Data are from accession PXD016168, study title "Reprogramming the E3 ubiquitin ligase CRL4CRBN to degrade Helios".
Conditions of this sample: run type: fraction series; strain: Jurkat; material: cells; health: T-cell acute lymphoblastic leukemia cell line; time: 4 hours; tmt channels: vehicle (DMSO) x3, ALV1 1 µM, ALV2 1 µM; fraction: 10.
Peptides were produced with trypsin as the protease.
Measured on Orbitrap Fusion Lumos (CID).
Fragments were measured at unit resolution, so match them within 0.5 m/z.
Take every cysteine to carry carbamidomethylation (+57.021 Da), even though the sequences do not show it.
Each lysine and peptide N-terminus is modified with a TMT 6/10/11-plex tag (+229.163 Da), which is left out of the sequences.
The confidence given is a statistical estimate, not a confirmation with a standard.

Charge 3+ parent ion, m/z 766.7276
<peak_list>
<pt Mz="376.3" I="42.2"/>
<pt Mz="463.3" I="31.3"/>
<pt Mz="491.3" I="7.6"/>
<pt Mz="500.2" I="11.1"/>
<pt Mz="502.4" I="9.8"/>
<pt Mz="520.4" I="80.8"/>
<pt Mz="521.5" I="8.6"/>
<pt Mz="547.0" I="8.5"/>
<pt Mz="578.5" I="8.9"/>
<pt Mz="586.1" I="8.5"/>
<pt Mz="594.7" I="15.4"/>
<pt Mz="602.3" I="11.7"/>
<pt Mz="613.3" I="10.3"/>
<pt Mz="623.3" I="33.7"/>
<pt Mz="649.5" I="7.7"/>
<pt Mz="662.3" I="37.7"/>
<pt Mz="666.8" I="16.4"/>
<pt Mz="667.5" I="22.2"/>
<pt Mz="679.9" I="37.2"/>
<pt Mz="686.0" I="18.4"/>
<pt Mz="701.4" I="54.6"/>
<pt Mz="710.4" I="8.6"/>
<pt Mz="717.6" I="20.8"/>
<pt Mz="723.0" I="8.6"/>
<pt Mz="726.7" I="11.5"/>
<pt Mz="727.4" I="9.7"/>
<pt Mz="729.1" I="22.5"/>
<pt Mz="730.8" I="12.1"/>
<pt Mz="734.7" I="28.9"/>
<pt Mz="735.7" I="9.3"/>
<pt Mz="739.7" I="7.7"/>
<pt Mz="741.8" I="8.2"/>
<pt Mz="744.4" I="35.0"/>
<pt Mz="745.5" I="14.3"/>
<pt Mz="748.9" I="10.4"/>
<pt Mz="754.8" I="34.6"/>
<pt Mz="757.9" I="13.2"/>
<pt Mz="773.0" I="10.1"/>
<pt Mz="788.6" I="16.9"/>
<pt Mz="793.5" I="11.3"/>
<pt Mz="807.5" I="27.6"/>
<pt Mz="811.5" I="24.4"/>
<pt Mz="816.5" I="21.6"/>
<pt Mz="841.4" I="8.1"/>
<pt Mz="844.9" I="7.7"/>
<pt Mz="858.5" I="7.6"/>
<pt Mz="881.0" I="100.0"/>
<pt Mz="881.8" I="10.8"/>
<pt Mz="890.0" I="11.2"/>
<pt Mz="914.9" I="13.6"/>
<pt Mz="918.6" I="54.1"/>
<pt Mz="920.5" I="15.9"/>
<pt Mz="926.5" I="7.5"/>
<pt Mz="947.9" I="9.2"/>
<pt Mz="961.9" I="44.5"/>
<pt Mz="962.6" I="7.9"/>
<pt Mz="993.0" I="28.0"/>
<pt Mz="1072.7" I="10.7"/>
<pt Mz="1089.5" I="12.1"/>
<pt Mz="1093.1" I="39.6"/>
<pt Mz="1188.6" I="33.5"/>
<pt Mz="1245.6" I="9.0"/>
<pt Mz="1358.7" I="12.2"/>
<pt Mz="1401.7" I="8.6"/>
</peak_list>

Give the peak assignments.
376.3 [y1 +K], 463.3 [y2 +S], 520.4 [y3 +G], 667.5 [y4 +F], 811.5 [y6 +GS], 926.5 [b5], 1089.5 [b6 +Y], 1188.6 [b7 +V], 1245.6 [b8 +G], 623.3 [b8(2+)], 1358.7 [b9 +L], 679.9 [b9(2+)], 744.4 [b10(2+) +E], 773.0 [b11(2+) +G], 918.6 [b14(2+) +SFG], 961.9 [b15(2+) +S], 502.4 [y3-H2O], 649.5 [y4-H2O], 793.5 [y6-H2O], 547.0 [y9-H2O(2+)], 807.5 [b12-H2O(2+)], 521.5 [y3 M+1]

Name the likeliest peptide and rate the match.
- QYEEFYVGLEGSFGSK, probability 99%